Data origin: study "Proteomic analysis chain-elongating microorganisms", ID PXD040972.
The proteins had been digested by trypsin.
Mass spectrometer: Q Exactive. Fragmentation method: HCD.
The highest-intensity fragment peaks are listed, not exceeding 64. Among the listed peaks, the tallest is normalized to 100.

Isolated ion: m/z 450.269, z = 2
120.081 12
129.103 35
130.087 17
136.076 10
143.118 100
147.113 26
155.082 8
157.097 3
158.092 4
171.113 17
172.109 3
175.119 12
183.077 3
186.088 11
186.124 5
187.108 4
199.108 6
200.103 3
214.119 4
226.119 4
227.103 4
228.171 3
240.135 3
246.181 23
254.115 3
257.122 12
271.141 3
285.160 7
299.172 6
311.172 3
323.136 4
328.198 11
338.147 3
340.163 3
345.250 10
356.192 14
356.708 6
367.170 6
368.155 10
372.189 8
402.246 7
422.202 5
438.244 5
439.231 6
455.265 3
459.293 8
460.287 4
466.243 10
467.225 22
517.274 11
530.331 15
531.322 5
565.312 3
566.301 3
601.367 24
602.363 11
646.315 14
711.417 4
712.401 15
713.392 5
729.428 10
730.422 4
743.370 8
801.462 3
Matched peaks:
147.113 → y1 +K
246.181 → y2 +V
345.250 → y3 +V
459.293 → y4 +N
530.331 → y5 +A
601.367 → y6 +A
729.428 → y7 +Q
171.113 → b2 +GL
299.172 → b3 +Q
129.103 → y1-H2O
130.087 → y1-NH3
228.171 → y2-H2O
712.401 → y7-NH3
143.118 → a2
158.092 → internal AN-CO
172.109 → internal QA-CO
186.088 → internal AN
186.124 → internal NV-CO
200.103 → internal QA
214.119 → internal NV
257.122 → internal AAN
271.141 → internal QAA
356.192 → internal AANV
Potential peptides:
* GLQAANVVK [0.99]
Modified residues: none | Chemical formula: C39H70N12O12 | Calculated monoisotopic mass: 898.5236 Da | Intensity explained: 58% | Bond coverage: 7 of 8 | Neutral mass: 898.523 Da | Order not shown by the fragments: G1-L2